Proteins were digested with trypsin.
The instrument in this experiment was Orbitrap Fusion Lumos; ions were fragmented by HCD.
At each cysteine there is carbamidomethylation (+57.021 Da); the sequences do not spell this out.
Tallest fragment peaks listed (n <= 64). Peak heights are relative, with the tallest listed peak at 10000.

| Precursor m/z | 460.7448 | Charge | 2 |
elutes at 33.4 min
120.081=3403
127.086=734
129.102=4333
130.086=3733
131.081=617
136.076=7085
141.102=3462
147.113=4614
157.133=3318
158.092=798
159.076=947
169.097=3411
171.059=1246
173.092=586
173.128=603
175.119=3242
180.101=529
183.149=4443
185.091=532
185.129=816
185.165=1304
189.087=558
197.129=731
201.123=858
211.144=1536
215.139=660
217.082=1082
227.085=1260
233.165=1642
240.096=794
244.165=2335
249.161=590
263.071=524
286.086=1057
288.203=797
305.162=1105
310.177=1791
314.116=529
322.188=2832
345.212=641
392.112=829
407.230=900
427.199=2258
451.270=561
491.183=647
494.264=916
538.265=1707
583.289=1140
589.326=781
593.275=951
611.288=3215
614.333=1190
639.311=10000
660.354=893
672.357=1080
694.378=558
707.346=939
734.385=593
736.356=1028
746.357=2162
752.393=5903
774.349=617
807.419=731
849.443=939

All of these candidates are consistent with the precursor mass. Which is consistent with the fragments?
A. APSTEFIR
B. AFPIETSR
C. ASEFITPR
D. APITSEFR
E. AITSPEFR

It's D: APITSEFR.

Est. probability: 0.99
Peak annotations:
120.081 → immonium F
141.102 → a2+
158.092 → y1-NH3+
169.097 → b2+
175.119 → y1+
305.162 → y2-NH3+
322.188 → y2+
538.265 → y4+
639.311 → y5+
734.385 → y6-H2O+
752.393 → y6+
849.443 → y7+